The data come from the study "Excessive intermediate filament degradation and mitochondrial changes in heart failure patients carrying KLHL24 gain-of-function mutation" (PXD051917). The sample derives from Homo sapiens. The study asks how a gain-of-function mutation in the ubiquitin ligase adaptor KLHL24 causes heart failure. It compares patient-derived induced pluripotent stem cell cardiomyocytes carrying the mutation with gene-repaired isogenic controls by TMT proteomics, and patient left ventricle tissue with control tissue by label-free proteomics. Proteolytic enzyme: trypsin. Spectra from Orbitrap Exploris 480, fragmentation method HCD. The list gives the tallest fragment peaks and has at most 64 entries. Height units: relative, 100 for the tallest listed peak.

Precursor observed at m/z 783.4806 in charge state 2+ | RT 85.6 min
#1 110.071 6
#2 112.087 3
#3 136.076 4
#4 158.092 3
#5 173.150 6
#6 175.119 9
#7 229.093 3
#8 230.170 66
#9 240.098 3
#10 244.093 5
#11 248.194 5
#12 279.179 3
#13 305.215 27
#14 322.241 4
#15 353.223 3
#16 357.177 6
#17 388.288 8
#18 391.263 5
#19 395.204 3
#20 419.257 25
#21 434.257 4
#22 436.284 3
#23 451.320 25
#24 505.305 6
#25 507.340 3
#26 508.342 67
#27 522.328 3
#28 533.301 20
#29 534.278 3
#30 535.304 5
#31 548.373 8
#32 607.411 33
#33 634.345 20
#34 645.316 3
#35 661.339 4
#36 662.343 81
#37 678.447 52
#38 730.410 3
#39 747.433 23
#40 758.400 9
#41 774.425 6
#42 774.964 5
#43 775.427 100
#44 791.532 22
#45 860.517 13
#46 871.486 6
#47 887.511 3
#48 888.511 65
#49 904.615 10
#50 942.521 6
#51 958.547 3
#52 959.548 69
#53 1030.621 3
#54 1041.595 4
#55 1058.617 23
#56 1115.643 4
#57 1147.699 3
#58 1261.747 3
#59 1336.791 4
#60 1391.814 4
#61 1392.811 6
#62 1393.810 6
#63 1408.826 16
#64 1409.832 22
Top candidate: (tmtpro)-NNELIAVGK(tmtpro) (99%)
Mods: a TMTpro tag on the N-terminus and a TMTpro tag on K9
Monoisotopic mass: 1564.9434 Da
Intensity explained: 76%
Backbone bonds with an ion: 8 of 8
Observed mass: 1564.947 Da
Order not fixed by the main ion series: none
Explained peaks: y1 451.320 | y2 508.342 | y3 607.411 | y4 678.447 | y5 791.532 | y6 904.615 | y8 1147.699 | b1 419.257 | b2 533.301 | b3 662.343 | b4 775.427 | b5 888.511 | b6 959.548 | b7 1058.617 | b8 1115.643 | b3-NH3 645.316 | b4-NH3 758.400 | b5-NH3 871.486 | b6-NH3 942.521 | b7-NH3 1041.595 | a1 391.263 | a2 505.305 | a3 634.345 | a4 747.433 | a5 860.517 | a7 1030.621 | parent-NH3 2+ 774.964 | NE internal 244.093 | NEL internal 357.177 | cleaved tag 305.215